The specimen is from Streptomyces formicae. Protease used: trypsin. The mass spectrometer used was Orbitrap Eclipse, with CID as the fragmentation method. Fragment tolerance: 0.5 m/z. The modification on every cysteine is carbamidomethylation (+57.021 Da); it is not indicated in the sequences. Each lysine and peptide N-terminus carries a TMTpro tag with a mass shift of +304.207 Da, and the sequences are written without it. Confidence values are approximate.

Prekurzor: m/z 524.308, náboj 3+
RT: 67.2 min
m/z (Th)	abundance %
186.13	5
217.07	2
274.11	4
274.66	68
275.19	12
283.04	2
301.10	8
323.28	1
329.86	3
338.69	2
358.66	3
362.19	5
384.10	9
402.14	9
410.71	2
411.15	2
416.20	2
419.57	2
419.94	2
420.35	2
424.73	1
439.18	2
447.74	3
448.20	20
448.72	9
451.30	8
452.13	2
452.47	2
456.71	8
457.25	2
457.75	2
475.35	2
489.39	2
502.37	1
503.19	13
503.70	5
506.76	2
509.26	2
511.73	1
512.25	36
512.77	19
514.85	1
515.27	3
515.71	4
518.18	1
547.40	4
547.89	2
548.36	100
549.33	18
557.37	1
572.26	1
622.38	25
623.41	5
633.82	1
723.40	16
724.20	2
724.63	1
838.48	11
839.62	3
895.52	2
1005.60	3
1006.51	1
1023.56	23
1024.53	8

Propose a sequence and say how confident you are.
FGLTDGQPK
Estimated confidence: 99%

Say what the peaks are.
y_2 (548.36) | y_2(2+) (274.66) | b_7(2+) (512.25) | b_3 (622.38) | b_7 (1023.56) | b_6(2+) (448.20) | y_2 M+1 (549.33) | b_4 (723.40) | b_7-H2O(2+) (503.19) | b_5 (838.48) | b_7 M+1 (1024.53) | y_1 (451.30) | b_4(2+) (362.19) | b_3 M+1 (623.41) | b_5 M+1 (839.62) | b_7-H2O (1005.60) | b_5-H2O(2+) (410.71) | b_5(2+) (419.94) | y_6(2+) (475.35) | y_3(2+) (338.69) | b_6 (895.52)

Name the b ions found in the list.
b3, b4, b5, b6 and b7.

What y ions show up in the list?
y1, y2, y3 and y6.

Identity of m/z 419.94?
The peak at m/z 419.94 is b_5(2+): the first 5 residues (FGLTD), charge 2+.

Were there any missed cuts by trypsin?
Missed cleavages: none.